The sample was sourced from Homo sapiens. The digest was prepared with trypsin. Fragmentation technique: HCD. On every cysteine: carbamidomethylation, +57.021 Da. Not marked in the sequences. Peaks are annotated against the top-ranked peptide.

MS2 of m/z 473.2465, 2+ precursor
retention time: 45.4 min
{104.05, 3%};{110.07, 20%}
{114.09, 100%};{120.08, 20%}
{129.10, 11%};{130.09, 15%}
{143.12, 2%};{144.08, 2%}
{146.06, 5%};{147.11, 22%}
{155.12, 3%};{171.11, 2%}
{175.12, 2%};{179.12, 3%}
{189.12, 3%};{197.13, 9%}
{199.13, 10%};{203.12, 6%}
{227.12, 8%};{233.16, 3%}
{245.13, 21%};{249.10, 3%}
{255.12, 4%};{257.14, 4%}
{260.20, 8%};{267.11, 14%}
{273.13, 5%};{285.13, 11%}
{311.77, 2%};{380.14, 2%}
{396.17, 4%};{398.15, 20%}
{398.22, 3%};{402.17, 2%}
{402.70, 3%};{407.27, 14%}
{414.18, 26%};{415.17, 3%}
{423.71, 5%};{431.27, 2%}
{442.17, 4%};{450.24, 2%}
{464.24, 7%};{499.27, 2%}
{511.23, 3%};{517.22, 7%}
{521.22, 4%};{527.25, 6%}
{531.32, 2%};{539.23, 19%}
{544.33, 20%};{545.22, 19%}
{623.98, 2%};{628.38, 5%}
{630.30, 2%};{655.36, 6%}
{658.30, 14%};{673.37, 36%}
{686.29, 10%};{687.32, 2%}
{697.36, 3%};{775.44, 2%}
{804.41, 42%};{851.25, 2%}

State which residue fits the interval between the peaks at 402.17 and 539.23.
Delta = 137.06; match: histidine (H) (residue mass 137.06).

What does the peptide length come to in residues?
It contains 7 residues.

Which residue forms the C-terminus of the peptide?
It is lysine (K).

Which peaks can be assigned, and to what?
147.11  y1 +K
260.20  y2 +I
407.27  y3 +F
544.33  y4 +H
673.37  y5 +E
804.41  y6 +M
402.70  y6²⁺
273.13  b2 +[+42.0106]-VM
402.17  b3 +E
539.23  b4 +H
686.29  b5 +F
129.10  y1-H2O
130.09  y1-NH3
655.36  y5-H2O
255.12  b2-H2O
521.22  b4-H2O
114.09  a1
245.13  a2
658.30  a5
464.24  p-H2O²⁺
249.10  int(EH-H2O)
257.14  int(HF-CO)
267.11  int(EH)
285.13  int(HF)
380.14  int(MEH-H2O)
396.17  int(EHF-H2O)
398.15  int(MEH)
398.22  int(HFI)
414.18  int(EHF)
545.22  int(MEHF)
104.05  M immonium
110.07  H immonium
120.08  F immonium

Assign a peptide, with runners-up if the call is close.
1. [+42.0106]-VMEHFIK - confident

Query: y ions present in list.
y1, y2, y3, y4, y5 and y6.